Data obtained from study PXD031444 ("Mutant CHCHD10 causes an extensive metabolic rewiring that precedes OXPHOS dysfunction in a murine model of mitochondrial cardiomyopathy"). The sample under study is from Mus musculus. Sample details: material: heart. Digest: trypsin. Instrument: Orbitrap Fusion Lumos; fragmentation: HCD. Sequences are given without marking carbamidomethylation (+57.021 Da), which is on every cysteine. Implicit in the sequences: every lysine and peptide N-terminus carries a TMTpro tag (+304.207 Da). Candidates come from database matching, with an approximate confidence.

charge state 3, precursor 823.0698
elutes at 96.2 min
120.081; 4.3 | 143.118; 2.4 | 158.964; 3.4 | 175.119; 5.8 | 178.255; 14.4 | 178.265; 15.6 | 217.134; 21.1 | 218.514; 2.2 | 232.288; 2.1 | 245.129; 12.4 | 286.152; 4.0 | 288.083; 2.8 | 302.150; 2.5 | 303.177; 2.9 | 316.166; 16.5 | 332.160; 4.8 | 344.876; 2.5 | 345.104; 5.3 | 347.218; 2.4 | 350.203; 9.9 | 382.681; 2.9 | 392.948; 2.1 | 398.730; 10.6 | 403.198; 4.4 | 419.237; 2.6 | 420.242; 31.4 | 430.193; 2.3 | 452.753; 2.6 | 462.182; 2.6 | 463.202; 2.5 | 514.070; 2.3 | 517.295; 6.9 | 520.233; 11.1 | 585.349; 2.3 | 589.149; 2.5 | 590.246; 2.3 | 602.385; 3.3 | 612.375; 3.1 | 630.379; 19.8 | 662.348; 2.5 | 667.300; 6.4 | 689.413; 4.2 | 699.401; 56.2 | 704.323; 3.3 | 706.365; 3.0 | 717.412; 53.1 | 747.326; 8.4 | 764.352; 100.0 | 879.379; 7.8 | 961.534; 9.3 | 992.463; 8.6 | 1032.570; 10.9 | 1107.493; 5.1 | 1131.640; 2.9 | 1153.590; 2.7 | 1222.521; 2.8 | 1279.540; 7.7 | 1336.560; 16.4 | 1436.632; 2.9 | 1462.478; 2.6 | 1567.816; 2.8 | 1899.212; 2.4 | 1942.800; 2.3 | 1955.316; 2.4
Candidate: DPLSPFAVGGDDLDPFGCQR (prob. 99%)
Matched intensity: 80%
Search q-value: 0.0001
Source protein: Proteasome inhibitor PI31 subunit (Psmf1, Q8BHL8)
Species: Mus musculus
Neutral mass: 2466.188 Da
Order taken from the database: P5-F6, G17-C18
Fragment assignments:
  175.119 y_1
  303.177 y_2
  520.233 y_4
  667.300 y_5
  764.352 y_6
  382.681 y_6++
  879.379 y_7
  992.463 y_8
  1107.493 y_9
  1222.521 y_10
  1279.540 y_11
  1336.560 y_12
  420.242 b_1
  517.295 b_2
  630.379 b_3
  717.412 b_4
  961.534 b_6
  1032.570 b_7
  1131.640 b_8
  286.152 y_2-NH3
  747.326 y_6-NH3
  699.401 b_4-H2O
  602.385 a_3
  689.413 a_4
  217.134 internal PF-CO
  245.129 internal PF
  288.083 internal GDD
  302.150 internal PFG
  316.166 internal PFA
  332.160 internal SPF
  345.104 internal GGDD
  403.198 internal SPFA
  462.182 internal PFGC
  120.081 imm. F